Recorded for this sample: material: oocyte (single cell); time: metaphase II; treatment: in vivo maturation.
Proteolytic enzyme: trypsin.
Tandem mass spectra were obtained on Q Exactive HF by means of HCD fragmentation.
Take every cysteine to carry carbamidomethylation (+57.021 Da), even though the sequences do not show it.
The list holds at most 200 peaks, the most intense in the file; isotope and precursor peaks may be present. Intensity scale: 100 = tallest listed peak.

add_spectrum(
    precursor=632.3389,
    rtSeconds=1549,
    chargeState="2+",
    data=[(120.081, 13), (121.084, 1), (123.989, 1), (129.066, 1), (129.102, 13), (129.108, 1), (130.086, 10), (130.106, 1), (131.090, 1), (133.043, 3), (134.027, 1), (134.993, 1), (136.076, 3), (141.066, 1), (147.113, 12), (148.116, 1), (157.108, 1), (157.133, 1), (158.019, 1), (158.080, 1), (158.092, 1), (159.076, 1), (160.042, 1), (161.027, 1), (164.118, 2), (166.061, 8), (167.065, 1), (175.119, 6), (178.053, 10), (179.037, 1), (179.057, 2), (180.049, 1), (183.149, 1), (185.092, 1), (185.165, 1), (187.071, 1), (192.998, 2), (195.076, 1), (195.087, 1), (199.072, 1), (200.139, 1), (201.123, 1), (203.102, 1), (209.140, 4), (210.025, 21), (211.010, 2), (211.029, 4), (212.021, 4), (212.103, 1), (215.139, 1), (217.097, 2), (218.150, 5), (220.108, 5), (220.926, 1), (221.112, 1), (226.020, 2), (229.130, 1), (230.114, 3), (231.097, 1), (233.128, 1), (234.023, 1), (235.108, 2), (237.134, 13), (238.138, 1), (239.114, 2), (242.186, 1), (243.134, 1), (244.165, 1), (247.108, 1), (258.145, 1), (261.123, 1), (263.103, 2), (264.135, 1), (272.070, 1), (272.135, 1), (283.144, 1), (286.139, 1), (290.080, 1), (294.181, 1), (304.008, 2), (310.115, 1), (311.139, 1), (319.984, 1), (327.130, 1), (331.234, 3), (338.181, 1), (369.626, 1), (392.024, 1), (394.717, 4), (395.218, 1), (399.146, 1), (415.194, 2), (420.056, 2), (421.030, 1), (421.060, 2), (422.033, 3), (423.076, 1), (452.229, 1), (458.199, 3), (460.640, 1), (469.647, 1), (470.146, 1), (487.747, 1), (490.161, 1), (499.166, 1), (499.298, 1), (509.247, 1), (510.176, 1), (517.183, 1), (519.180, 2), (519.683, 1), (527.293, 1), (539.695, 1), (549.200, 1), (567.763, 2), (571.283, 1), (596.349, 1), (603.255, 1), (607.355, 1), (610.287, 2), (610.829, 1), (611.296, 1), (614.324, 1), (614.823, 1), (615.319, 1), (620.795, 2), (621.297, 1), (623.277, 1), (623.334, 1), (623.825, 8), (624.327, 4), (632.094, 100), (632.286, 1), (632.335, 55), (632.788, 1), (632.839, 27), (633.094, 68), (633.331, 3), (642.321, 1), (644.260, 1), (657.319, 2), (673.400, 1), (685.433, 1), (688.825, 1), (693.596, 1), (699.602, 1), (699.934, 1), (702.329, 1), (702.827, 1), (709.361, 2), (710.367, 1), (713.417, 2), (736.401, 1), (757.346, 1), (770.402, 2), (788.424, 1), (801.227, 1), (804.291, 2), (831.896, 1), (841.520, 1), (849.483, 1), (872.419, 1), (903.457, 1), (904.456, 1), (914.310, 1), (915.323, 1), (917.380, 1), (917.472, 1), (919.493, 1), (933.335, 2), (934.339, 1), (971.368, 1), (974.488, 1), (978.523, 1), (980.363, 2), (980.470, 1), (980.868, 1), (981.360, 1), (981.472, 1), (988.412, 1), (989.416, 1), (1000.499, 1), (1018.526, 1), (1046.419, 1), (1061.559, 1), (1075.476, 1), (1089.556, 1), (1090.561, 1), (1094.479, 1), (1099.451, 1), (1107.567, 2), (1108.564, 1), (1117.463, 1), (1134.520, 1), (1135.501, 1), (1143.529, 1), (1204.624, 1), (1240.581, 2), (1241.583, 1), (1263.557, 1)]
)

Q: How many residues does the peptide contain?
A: Number of residues: 10.

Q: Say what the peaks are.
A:
  175.119 y(1)
  607.355 y(5)
  736.401 y(6)
  849.483 y(7)
  978.523 y(8)
  1107.567 y(9)
  415.194 b(3)
  657.319 b(5)
  770.402 b(6)
  917.472 b(7)
  1018.526 b(8)
  1089.556 b(9)
  157.108 y(1)-H2O
  158.092 y(1)-NH3
  229.130 y(2)-NH3
  1061.559 a(9)
  623.334 prec-H2O++
  623.825 prec-NH3++
  632.335 prec++
  120.081 immonium F
  121.084 immonium F M+1
  624.327 prec-NH3++ M+1
  632.839 prec++ M+1
  1090.561 b(9) M+1
  1108.564 y(9) M+1

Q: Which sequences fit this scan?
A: REELEIFTAR
How sure: confident, 99%
Other candidates: -

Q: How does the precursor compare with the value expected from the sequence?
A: The error is +1.1 ppm, given a calculated m/z of 632.3382.